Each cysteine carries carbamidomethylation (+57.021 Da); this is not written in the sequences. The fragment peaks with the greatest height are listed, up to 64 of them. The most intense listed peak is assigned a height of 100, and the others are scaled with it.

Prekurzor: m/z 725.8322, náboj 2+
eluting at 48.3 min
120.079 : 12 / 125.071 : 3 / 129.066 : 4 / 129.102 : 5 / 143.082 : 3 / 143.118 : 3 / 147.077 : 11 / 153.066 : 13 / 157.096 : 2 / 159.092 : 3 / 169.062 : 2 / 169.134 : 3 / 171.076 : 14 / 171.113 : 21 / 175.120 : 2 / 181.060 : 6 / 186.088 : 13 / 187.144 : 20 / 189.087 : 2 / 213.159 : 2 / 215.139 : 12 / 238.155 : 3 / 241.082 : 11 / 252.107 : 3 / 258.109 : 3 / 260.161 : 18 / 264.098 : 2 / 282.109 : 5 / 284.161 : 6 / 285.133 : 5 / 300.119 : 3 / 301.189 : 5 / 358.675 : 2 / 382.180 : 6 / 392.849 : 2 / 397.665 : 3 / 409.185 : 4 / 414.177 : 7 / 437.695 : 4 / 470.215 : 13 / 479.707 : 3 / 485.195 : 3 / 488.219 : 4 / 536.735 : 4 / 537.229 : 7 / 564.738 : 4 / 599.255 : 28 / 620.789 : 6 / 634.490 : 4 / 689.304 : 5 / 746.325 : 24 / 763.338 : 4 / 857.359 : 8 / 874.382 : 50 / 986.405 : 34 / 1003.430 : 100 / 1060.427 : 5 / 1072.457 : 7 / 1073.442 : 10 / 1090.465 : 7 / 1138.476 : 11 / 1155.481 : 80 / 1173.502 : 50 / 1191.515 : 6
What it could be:
1. GQFHEFQESTIGA	near certain, 99%
PTMs: none
Chemical formula: C64H91N17O22
Precursor mass error: -1.8 ppm
Share of listed intensity explained: 68%
Backbone bonds with an ion: 9 of 12
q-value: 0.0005
Measured neutral mass: 1449.650 Da
Identified fragments:
* 120.079 = F immonium
* 129.066 = y2-H2O
* 143.118 = int(IG-CO)
* 147.077 = y2
* 169.062 = b2-NH3
* 171.076 = int(ST-H2O)
* 171.113 = int(IG)
* 186.088 = b2
* 187.144 = int(TI-CO)
* 189.087 = int(ST)
* 215.139 = int(TI)
* 258.109 = int(QE)
* 260.161 = y3
* 285.133 = int(FH)
* 414.177 = int(FHE)
* 437.695 = b7 2+
* 470.215 = b4
* 536.735 = b9-H2O 2+
* 599.255 = b5
* 746.325 = b6
* 857.359 = b7-NH3
* 874.382 = b7
* 986.405 = b8-NH3
* 1003.430 = b8
* 1072.457 = b9-H2O
* 1073.442 = b9-NH3
* 1090.465 = b9
* 1173.502 = b10-H2O
* 1191.515 = b10

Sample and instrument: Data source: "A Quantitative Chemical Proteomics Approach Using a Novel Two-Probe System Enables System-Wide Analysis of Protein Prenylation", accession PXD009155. The study's record names Homo sapiens and Mus musculus. Proteolysis: trypsin. Tandem mass spectra were obtained on Q Exactive.